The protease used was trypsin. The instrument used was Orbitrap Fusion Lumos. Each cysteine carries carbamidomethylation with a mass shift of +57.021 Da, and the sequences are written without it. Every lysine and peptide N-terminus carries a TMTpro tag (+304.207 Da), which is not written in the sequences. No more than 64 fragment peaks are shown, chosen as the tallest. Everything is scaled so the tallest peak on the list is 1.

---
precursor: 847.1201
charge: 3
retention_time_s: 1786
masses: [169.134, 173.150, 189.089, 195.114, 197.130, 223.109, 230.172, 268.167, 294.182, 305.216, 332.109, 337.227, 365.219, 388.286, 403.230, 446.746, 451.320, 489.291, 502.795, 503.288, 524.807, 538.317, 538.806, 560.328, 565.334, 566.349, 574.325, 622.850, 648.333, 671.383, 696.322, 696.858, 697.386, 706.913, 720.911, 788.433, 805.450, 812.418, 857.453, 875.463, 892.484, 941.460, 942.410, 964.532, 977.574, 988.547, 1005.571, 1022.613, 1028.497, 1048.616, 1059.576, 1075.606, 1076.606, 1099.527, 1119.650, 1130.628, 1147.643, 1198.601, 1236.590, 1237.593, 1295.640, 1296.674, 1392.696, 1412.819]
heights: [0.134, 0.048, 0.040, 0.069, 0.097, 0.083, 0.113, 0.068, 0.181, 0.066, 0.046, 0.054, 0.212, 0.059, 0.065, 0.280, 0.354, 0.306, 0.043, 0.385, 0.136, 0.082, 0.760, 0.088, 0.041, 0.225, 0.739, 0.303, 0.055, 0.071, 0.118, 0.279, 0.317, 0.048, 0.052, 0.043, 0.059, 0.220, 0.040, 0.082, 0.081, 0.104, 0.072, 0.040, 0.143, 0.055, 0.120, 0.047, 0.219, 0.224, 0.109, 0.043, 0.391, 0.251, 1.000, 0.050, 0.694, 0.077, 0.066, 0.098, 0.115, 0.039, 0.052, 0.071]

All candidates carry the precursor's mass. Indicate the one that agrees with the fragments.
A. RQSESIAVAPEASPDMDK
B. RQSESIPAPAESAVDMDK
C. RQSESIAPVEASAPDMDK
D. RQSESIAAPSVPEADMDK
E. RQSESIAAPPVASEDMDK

E fits best.

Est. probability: 99%
Peak labels: 169.134 -> int. PV-CO, 195.114 -> int. PP, 197.130 -> int. PV, 268.167 -> int. PVA, 294.182 -> int. PPV, 305.216 -> intact tag, 332.109 -> int. SED, 365.219 -> int. APPV, 403.230 -> b(4)²⁺, 446.746 -> b(5)²⁺, 451.320 -> y(1), 503.288 -> b(6)²⁺, 538.806 -> b(7)²⁺, 566.349 -> y(2), 574.325 -> b(8)²⁺, 622.850 -> b(9)²⁺, 648.333 -> y(9)²⁺, 671.383 -> b(10)²⁺, 696.858 -> y(10)²⁺, 697.386 -> y(3), 720.911 -> b(11)²⁺, 788.433 -> b(4)-NH3, 805.450 -> b(4), 812.418 -> y(4), 875.463 -> b(5)-NH3, 892.484 -> b(5), 941.460 -> y(5), 977.574 -> a(6), 988.547 -> b(6)-NH3, 1005.571 -> b(6), 1028.497 -> y(6), 1048.616 -> a(7), 1059.576 -> b(7)-NH3, 1076.606 -> b(7), 1099.527 -> y(7), 1119.650 -> a(8), 1130.628 -> b(8)-NH3, 1147.643 -> b(8), 1198.601 -> y(8), 1295.640 -> y(9), 1392.696 -> y(10)